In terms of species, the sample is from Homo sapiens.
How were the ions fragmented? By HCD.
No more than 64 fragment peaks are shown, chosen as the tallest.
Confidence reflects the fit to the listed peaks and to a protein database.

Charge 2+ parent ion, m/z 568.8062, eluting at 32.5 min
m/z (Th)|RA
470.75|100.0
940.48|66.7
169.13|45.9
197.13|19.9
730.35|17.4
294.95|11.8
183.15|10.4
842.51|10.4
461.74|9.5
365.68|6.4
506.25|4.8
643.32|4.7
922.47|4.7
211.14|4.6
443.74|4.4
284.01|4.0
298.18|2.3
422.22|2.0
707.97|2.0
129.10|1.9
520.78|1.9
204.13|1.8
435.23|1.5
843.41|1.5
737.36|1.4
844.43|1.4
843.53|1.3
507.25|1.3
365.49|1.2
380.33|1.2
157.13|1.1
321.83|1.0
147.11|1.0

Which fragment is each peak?
y1 = 147.11, y2 = 204.13, y5 = 506.25, y6 = 643.32, y7 = 730.35, y7 2+ = 365.68, y8 2+ = 422.22, y9 = 940.48, y9 2+ = 470.75, b2 = 197.13, y1-H2O = 129.10, y9-H2O = 922.47, y9-H2O 2+ = 461.74, a2 = 169.13, internal PL-CO = 183.15, internal PL = 211.14, internal PLS = 298.18, internal PLSH = 435.23

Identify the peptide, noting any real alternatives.
1. PVPLSHSTNGK - 0.99

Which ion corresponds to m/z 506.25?
The signal at m/z 506.25 corresponds to y5, namely the last 5 residues (STNGK), charge 1+.

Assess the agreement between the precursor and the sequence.
Expected m/z 568.8066; deviation -0.6 ppm.

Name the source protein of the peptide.
Genetic suppressor element 1 (GSE1, Q14687), residues 1001 to 1011.

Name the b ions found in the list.
b2.